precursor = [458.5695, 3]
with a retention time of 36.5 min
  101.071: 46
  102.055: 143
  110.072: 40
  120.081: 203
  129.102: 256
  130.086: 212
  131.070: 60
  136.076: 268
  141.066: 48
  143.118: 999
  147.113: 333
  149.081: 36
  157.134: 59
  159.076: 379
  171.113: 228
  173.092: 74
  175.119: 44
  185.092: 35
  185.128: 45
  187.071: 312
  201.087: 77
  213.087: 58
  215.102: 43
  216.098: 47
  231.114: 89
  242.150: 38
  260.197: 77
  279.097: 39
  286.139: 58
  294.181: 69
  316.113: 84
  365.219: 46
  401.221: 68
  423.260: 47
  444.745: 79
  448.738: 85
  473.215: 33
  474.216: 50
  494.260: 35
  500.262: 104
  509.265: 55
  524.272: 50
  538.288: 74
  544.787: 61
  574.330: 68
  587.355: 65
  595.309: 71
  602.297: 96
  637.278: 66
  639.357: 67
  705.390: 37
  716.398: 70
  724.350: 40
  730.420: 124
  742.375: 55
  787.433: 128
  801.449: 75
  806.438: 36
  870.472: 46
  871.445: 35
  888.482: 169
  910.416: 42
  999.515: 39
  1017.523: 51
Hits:
1. QLLQSQATEAER - 0.45
Neutral mass: 1372.687 Da
Fragment ions: a1+ at 101.071 | Imm-E at 102.055 | y1+ at 175.119 | b2+ at 242.150 | b8+ at 870.472 | b9+ at 999.515

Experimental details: Organism: Homo sapiens. Cleavage enzyme: trypsin. MS instrument: Q Exactive | fragmentation: HCD.